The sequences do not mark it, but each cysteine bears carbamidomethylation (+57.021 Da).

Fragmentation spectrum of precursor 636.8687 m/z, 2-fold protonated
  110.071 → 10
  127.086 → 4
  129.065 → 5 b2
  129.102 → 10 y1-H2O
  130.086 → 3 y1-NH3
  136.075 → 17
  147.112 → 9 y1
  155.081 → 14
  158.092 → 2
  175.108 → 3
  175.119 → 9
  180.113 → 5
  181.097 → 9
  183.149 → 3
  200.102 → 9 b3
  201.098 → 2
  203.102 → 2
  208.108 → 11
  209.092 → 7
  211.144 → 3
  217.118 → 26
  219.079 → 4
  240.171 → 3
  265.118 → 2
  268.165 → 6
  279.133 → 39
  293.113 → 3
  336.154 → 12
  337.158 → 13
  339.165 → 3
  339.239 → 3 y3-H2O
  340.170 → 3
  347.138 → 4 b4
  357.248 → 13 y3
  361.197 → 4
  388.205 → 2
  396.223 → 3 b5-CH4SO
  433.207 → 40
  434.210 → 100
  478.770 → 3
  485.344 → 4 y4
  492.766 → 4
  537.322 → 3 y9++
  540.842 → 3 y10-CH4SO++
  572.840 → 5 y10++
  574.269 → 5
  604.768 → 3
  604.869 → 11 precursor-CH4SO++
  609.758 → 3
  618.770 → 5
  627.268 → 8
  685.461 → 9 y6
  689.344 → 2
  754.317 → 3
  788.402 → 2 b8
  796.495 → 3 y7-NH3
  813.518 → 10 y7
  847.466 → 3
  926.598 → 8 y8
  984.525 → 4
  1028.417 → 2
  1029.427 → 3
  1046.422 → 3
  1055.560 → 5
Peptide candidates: {"GAAM(ox)LQSLKPIK": 0.99}
Modifications: oxidation on M4; Chemical formula: C56H101N15O16S; Mass error: -3.4 ppm; Matched intensity: 22%; Bonds covered: 8 of 11; Source protein: BnaAnng05720D protein (BnaAnng05720D, A0A078HPD4); Position in protein: 35-46; Species: Brassica napus; Neutral mass: 1271.723 Da; Order not shown by the fragments: G1-A2, S7-L8, P10-I11

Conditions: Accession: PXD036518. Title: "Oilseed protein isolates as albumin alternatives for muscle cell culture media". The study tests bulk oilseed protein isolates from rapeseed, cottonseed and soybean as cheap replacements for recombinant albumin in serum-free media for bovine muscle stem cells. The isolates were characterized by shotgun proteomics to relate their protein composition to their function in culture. Conditions of this sample: organism: Brassica napus; material: rapeseed protein isolate; extract: alkaline extraction, acid precipitation, soluble at pH 7.2, ultrafiltration 3 kDa. Proteolytic enzyme: trypsin. Instrument: Orbitrap Exploris 480, HCD.